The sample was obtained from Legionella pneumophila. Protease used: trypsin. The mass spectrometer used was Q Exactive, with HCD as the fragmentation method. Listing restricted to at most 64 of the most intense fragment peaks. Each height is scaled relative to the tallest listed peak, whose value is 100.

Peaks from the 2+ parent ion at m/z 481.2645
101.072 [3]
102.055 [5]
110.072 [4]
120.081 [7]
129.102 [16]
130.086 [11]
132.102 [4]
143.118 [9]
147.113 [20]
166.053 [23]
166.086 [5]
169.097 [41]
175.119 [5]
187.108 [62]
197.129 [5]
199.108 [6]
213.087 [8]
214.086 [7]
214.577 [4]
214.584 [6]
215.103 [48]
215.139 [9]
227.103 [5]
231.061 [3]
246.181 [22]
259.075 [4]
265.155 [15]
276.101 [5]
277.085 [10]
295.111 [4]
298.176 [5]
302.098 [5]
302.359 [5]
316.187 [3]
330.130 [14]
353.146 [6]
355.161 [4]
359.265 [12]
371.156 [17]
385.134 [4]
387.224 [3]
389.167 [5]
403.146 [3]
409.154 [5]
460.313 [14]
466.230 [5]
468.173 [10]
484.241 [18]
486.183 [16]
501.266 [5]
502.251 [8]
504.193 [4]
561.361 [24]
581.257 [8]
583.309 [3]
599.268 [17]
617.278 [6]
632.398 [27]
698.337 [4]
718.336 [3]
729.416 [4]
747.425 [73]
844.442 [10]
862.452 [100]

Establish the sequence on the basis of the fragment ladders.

The precursor is at m/z 481.2645, its charge is 2+, and its neutral mass is 960.514 Da.

Beginning at water plus a proton (19.018), read the y ions from the C-terminus:
y1 147.113: +128.095 = K
y2 246.181: +99.068 = V
y3 359.265: +113.084 = L/I
y4 460.313: +101.048 = T
y5 561.361: +101.048 = T
y6 632.398: +71.037 = A
y7 747.425: +115.027 = D
y8 862.452: +115.027 = D
Delta (MH+ - last y): 99.07 = V

For the b series, read from the N-terminus and start from a proton (1.007):
b2 215.103: +214.096 = a gap that could be D + V
b3 330.130: +115.027 = D

The assignment is VDDATTIVK, and calculation gives its mass as 960.513 Da. The ladders do not distinguish L from I.

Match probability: 99%
Fragment matches: 862.452 (y8) | 747.425 (y7) | 187.108 (a2) | 215.103 (b2) | 632.398 (y6) | 561.361 (y5) | 246.181 (y2) | 147.113 (y1) | 129.102 (y1-H2O) | 330.130 (b3) | 460.313 (y4) | 359.265 (y3) | 130.086 (y1-NH3) | 844.442 (y8-H2O) | 215.139 (int(TI)) | 298.176 (int(TTI-H2O)) | 389.167 (int(DATT)) | 197.129 (int(TI-H2O)) | 302.098 (int(DDA)) | 729.416 (y7-H2O) | 698.337 (b7-H2O) | 403.146 (int(DDAT)) | 231.061 (int(DD)) | 387.224 (int(ATTI)) | 316.187 (int(TTI))